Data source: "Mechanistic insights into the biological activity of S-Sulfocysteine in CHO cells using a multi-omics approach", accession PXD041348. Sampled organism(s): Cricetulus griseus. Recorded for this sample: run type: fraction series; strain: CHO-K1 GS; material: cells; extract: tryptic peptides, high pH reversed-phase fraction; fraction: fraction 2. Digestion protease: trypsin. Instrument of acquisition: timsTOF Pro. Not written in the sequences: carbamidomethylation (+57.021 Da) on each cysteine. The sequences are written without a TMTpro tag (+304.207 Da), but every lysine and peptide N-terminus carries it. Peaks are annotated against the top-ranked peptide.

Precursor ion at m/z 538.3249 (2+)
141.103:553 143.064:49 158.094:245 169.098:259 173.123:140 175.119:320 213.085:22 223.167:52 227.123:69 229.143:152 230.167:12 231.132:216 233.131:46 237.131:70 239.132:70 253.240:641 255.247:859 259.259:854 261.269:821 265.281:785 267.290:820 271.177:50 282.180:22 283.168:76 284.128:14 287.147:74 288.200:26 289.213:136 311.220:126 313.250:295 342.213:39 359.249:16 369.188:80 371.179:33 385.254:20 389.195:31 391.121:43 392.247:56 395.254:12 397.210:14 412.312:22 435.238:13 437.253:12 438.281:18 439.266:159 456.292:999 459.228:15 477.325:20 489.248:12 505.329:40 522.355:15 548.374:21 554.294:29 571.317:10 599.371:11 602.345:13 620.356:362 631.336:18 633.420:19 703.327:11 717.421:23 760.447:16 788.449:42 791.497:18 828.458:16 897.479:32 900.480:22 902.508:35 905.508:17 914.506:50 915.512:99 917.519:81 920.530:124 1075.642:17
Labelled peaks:
y4	456.292
b3	620.356
y1	175.119
y1-NH3	158.094
y4-NH3	439.266
b1	392.247
y2-NH3	271.177
b5	788.449
b2	505.329
y5-NH3	554.294
y2	288.200
internal APL	282.180
y3	385.254
y4-H2O	438.281
p	1075.642
a5	760.447
internal LDAP	397.210
b3-H2O	602.345
y5	571.317
Putative peptide: SLDAPLR
P(correct): 0.60
Other possibilities: SLDALPR - 0.15
The peaks leave doubt about the order of one residue pair.